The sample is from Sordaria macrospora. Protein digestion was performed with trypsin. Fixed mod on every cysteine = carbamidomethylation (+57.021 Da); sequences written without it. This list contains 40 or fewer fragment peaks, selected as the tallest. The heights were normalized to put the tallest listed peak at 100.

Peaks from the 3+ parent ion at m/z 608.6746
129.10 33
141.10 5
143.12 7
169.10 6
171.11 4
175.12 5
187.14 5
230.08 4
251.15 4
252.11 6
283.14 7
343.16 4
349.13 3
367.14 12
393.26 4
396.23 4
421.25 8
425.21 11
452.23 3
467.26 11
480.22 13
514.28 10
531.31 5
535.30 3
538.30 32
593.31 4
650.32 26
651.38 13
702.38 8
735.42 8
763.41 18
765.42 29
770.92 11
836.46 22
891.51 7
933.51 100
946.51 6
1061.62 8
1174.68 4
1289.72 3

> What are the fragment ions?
{"175.12": "y1+ +R", "425.21": "y3+ +YS", "538.30": "y4+ +L", "651.38": "y5+ +I", "765.42": "y6+ +N", "836.46": "y7+ +A", "933.51": "y8+ +P", "467.26": "y8++", "1061.62": "y9+ +K", "531.31": "y9++", "1174.68": "y10+ +I", "1289.72": "y11+ +D", "702.38": "y12++ +N", "770.92": "y13++ +H", "514.28": "y13+++", "171.11": "b2+ +GL", "421.25": "b4+ +IH", "535.30": "b5+ +N", "650.32": "b6+ +D", "763.41": "b7+ +I", "891.51": "b8+ +K", "143.12": "a2+", "393.26": "a4+", "735.42": "a7+", "141.10": "int(PA-CO)", "169.10": "int(PA)", "230.08": "int(ND)", "251.15": "int(IH)", "252.11": "int(HN)", "283.14": "int(PAN)", "343.16": "int(NDI)", "367.14": "int(HND)", "396.23": "int(PANI)", "480.22": "int(IHND)"}

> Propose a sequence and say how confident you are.
GLIHNDIKPANILYSR (confidence 99%)